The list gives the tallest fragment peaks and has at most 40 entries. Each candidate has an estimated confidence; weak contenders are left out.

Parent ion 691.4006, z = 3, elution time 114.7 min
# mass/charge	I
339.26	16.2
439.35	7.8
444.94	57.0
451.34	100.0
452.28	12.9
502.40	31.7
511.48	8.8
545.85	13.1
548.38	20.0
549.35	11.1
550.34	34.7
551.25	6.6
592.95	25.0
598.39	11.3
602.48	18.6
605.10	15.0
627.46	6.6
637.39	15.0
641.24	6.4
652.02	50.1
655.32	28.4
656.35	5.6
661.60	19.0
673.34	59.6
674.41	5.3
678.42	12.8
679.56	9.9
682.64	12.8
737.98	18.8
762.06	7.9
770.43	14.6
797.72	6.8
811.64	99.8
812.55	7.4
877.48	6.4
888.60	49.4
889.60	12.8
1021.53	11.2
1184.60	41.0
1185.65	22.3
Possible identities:
1. [+304.2071]-AWLMASGYPLQVK[+304.2071], probability 99%
Modifications: a TMTpro tag on the N-terminus and a TMTpro tag on K13 | Molecular formula: C85[13C]14H156N18[15N]4O23S | Precursor mass error: +0.7 ppm | Share of listed intensity explained: 62% | Bond coverage: 7 of 12 | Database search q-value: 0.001 | Taxon: Rattus norvegicus | Residues whose order the peaks leave open: A1-A5, S6-G7
Matched peaks: y1 = 451.34, y2 = 550.34, y3 = 678.42, y5 = 888.60, y5^2 = 444.94, y8^2 = 598.39, b5 = 877.48, b5^2 = 439.35, b7 = 1021.53, b7^2 = 511.48, b8 = 1184.60, b8^2 = 592.95, b9^2 = 641.24, b11^2 = 762.06, b12^2 = 811.64, b7-H2O^2 = 502.40, y1 M+1 = 452.28, y2 M+1 = 551.25, y5 M+1 = 889.60, b8 M+1 = 1185.65

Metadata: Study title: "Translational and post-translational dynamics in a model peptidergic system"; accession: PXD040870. The biological material was derived from Rattus norvegicus. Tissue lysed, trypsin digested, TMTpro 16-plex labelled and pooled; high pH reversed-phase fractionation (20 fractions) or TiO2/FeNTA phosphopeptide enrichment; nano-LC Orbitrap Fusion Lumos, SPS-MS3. Conditions of this sample: strain: Sprague Dawley; material: supraoptic nucleus (neuronal cell bodies); group: treatments mixed within TMT plex: control and 48 h water deprivation; fraction: 13. The enzyme used for digestion was trypsin. Spectra from Orbitrap Fusion Lumos, fragmentation method CID. Fragment m/z values are accurate only to about 0.5.